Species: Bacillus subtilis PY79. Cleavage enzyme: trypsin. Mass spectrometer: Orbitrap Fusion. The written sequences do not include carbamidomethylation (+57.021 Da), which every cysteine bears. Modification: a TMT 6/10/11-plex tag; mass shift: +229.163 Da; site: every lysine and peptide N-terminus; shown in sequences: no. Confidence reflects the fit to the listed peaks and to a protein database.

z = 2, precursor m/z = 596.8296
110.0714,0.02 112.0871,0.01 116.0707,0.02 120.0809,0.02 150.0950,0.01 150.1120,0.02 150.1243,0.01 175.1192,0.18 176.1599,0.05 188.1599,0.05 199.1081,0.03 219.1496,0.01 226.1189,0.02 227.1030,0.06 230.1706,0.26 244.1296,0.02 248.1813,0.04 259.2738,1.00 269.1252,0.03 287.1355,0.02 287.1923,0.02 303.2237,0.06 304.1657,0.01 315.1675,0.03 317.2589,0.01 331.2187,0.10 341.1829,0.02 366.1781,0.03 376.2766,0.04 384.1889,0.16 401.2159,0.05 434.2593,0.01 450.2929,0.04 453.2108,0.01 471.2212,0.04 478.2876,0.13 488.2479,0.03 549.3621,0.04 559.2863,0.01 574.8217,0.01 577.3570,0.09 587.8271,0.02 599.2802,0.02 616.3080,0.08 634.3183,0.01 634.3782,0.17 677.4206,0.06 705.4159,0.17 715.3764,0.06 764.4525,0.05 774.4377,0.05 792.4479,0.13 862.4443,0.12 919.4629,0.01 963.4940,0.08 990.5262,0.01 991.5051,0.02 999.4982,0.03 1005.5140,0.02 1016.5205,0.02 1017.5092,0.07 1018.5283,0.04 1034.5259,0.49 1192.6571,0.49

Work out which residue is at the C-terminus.
R, arginine.

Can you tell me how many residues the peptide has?
Peptide length = 9 residues.

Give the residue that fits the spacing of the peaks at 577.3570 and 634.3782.
The spacing of 57.0212 matches glycine (G), whose residue mass is 57.0215.

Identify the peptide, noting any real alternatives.
TFVGASPER
How sure: secure, 99%

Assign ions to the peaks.
112.0871 = immonium R-NH3, 120.0809 = immonium F, 175.1192 = y1, 230.1706 = intact tag, 287.1355 = y2-NH3, 303.2237 = a1, 304.1657 = y2, 315.1675 = internal VGAS, 331.2187 = b1, 384.1889 = y3-NH3, 401.2159 = y3, 450.2929 = a2, 471.2212 = y4-NH3, 478.2876 = b2, 488.2479 = y4, 549.3621 = a3, 559.2863 = y5, 577.3570 = b3, 587.8271 = precursor-H2O^2+, 599.2802 = y6-NH3, 616.3080 = y6, 634.3782 = b4, 677.4206 = a5, 705.4159 = b5, 715.3764 = y7, 764.4525 = a6, 774.4377 = b6-H2O, 792.4479 = b6, 862.4443 = y8, 1192.6571 = precursor

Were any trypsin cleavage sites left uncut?
Count: 0.

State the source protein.
Isochorismate synthase MenF (menF, P23973), residues 268 to 276.